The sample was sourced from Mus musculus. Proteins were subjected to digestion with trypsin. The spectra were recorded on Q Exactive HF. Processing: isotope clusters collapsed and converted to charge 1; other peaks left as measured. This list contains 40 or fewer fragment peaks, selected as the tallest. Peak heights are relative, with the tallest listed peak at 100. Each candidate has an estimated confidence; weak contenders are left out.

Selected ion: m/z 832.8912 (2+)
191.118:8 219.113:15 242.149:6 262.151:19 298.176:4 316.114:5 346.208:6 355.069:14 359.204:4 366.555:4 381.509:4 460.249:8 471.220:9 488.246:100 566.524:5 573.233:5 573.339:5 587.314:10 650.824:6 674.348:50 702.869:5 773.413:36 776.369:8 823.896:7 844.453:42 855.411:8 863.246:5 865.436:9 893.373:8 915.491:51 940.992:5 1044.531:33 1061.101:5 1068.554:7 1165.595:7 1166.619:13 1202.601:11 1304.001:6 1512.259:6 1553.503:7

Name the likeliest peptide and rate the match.
FAEDSAEAAVSVPESR
Estimated confidence: 99%

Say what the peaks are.
y4: 488.246
y9: 915.491
y6: 674.348
y8: 844.453
y7: 773.413
y10: 1044.531
y2: 262.151
b2: 219.113
y12: 1202.601
y5: 587.314
y4-NH3: 471.220
a2: 191.118
internal-AAV: 242.149
internal-AED: 316.114

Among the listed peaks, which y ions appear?
y2, y4, y5, y6, y7, y8, y9, y10 and y12.

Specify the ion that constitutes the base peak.
That's y4 at m/z 488.246, in other words the last 4 residues (PESR), charge 1+.

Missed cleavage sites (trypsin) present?
Missed sites: 0.